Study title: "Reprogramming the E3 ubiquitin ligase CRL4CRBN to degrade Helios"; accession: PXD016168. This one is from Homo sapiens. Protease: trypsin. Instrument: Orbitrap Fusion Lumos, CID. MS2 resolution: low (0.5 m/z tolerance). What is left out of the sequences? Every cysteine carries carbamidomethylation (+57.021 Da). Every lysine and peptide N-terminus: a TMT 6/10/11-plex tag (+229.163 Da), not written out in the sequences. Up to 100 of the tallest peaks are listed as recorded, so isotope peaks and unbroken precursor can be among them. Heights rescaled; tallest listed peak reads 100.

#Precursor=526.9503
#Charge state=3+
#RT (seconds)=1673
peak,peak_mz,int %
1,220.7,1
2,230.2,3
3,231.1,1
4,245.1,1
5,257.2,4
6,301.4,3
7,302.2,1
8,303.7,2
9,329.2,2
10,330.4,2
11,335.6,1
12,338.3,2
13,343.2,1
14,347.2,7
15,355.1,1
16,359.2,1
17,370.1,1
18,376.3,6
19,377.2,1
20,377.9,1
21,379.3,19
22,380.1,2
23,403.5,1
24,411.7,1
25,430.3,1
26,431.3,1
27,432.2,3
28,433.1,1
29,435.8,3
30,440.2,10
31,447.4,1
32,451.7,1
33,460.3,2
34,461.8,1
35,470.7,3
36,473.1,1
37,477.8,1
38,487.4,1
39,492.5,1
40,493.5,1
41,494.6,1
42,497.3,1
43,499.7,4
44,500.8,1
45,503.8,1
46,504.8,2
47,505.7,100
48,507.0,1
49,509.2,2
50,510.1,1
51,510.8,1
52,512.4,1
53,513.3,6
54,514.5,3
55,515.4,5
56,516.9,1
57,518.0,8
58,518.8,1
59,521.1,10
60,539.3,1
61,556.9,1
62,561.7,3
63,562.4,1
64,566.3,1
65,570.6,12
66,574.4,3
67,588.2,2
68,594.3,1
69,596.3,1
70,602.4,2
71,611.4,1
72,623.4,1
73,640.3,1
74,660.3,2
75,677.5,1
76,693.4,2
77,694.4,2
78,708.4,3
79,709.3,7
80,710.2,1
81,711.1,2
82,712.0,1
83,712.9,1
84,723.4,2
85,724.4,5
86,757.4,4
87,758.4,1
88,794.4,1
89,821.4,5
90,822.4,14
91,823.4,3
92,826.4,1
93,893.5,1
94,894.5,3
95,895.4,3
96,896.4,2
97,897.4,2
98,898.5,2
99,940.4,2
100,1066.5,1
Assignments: y2 2+ (257.2), y1 (376.3), y1 isotope (377.2), y4 2+ (379.3), b2 (432.2), b2 isotope (433.1), y5 2+ (435.8), b6 2+ (460.3), y2 (513.3), y2 isotope (514.5), precursor-H2O 3+ (521.1), y7 2+ (574.4), b8 2+ (602.4), b4 (709.3), b4 isotope (710.2), y4 (757.4), y4 isotope (758.4), b5 (822.4), b5 isotope (823.4)
Top candidate: SN[Deamidated]YNLPM[Oxidation]HK (prob. 65%) or SNYN[Deamidated]LPM[Oxidation]HK (prob. 30%)
These differ only in where the modification sits.
From protein: Large ribosomal subunit protein uL4 (RPL4, P36578)
Residues: 275-283
Taxon: Homo sapiens